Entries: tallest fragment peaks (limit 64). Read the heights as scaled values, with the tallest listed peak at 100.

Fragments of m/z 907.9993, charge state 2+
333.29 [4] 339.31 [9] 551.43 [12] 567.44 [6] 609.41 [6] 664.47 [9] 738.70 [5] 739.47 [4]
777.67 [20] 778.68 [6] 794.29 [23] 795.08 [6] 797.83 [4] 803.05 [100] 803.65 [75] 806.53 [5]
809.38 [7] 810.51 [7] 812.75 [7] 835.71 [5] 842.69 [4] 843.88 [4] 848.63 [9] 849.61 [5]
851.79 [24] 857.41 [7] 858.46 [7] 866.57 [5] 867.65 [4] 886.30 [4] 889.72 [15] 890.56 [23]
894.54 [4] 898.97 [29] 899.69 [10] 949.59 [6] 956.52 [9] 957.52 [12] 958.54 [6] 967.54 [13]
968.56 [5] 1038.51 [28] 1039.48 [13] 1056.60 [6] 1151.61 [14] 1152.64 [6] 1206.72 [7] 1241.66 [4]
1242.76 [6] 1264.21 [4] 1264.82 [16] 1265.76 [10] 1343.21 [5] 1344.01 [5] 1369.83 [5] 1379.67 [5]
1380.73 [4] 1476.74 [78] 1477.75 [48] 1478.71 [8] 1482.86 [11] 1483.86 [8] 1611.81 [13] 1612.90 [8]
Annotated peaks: 333.29 -> y3; 609.41 -> y5; 866.57 -> y7; 967.54 -> y8; 1038.51 -> y9; 1151.61 -> y10; 1264.82 -> y11; 1379.67 -> y12; 1476.74 -> y13; 803.05 -> y14^2+; 851.79 -> y15^2+; 339.31 -> b3; 551.43 -> b5; 664.47 -> b6; 777.67 -> b7; 848.63 -> b8; 1206.72 -> b11; 1369.83 -> b12; 1482.86 -> b13; 1611.81 -> b14; 806.53 -> b14^2+; 898.97 -> prec-18^2+; 778.68 -> b7 M+1; 849.61 -> b8 M+1; 968.56 -> y8 M+1; 1039.48 -> y9 M+1; 1152.64 -> y10 M+1; 1265.76 -> y11 M+1; 1380.73 -> y12 M+1; 1477.75 -> y13 M+1; 1483.86 -> b13 M+1; 1612.90 -> b14 M+1
Candidate: LPKPDLIATQEYIEGK (prob. 99%)
Modified residues: none; Calculated mass: 1813.9826 Da; Matched intensity: 64%; Bonds covered: 13 of 15; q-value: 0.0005; Species: Bacteroides thetaiotaomicron

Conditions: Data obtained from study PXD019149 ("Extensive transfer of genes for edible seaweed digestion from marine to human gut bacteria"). Sample: Bacteroides thetaiotaomicron. Sample conditions: strain: 3731. Protein digestion was performed with trypsin. Data were collected with CID fragmentation on LTQ Orbitrap Classic. Fragment tolerance: 0.5 m/z.